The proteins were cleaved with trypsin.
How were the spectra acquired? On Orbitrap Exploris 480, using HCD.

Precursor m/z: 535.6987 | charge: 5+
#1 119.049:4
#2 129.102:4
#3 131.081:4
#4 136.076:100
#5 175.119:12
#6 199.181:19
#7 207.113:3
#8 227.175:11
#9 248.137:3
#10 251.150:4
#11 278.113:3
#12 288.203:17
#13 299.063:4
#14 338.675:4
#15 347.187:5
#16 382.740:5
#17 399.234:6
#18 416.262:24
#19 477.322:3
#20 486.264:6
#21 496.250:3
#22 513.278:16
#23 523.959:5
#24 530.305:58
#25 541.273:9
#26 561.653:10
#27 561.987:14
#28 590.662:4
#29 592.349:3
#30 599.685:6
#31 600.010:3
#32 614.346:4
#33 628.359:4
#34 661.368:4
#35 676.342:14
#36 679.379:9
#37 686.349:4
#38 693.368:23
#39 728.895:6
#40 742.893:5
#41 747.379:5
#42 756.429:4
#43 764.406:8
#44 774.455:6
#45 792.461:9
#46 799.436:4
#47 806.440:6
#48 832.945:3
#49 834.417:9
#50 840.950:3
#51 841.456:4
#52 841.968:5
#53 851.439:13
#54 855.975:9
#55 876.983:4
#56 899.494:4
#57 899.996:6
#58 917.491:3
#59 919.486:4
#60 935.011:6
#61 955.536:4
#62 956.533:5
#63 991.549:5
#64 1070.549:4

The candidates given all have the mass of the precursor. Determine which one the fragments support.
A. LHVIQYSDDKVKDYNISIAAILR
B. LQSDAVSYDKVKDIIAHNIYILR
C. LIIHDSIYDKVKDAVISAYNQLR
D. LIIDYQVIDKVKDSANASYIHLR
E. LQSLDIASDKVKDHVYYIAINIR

C. Matches among the b and y ions: 5 for A, 2 for B, 18 for C, 3 for D and 2 for E.

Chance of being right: 99%
Annotation: 136.076 -> imm Y | 175.119 -> y1 | 199.181 -> a2 | 227.175 -> b2 | 251.150 -> int IH | 278.113 -> int YN | 288.203 -> y2 | 338.675 -> y5-NH3++ | 347.187 -> y5++ | 399.234 -> y3-NH3 | 416.262 -> y3 | 477.322 -> b4 | 513.278 -> y4-NH3 | 530.305 -> y4 | 592.349 -> b5 | 661.368 -> b18+++ | 676.342 -> y5-NH3 | 679.379 -> b6 | 693.368 -> y5 | 747.379 -> y6-NH3 | 764.406 -> y6 | 774.455 -> b7-H2O | 792.461 -> b7 | 806.440 -> b14++ | 834.417 -> y7-NH3 | 851.439 -> y7 | 855.975 -> b15++ | 991.549 -> b18++ | 1070.549 -> b9